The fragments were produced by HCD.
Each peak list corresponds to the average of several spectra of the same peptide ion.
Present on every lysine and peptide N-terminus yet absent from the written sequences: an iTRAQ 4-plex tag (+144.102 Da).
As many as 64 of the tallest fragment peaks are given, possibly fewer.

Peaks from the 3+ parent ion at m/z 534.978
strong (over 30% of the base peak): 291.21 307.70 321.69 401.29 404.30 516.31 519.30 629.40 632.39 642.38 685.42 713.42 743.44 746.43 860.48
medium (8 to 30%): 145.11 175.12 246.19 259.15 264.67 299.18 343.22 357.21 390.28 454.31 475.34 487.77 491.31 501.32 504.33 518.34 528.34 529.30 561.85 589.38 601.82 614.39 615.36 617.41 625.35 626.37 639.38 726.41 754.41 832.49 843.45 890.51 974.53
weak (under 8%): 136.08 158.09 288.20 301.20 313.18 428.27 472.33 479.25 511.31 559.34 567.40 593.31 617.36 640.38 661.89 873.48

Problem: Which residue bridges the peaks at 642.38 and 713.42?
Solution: The step is 71.04; alanine (A) has residue mass 71.04 and matches it.

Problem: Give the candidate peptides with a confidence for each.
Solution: RINNAFNLDILR
Assignment confidence: 99%
Other candidates: none close

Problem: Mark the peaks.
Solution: cleaved tag = 145.11, y1-NH3 = 158.09, y1 = 175.12, b3++ = 264.67, y2 = 288.20, b4-NH3++ = 313.18, b4++ = 321.69, b5++ = 357.21, y3 = 401.29, b7-NH3++ = 479.25, b7++ = 487.77, b3-NH3 = 511.31, y4 = 516.31, b3 = 528.34, p-NH3+++ = 529.30, b9-NH3++ = 593.31, b9++ = 601.82, a4 = 614.39, b4-NH3 = 625.35, y5 = 629.40, b4 = 642.38, a5 = 685.42, b5 = 713.42, y6-NH3 = 726.41, y6 = 743.44, a6 = 832.49, b6-NH3 = 843.45, b6 = 860.48, y7-NH3 = 873.48, y7 = 890.51, b7 = 974.53

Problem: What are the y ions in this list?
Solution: y1, y2, y3, y4, y5, y6 and y7.

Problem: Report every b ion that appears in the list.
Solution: b3, b4, b5, b6, b7 and b9.

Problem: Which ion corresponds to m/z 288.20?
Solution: m/z 288.20 is assigned as y2, that is, the last 2 residues (LR), charge 1+.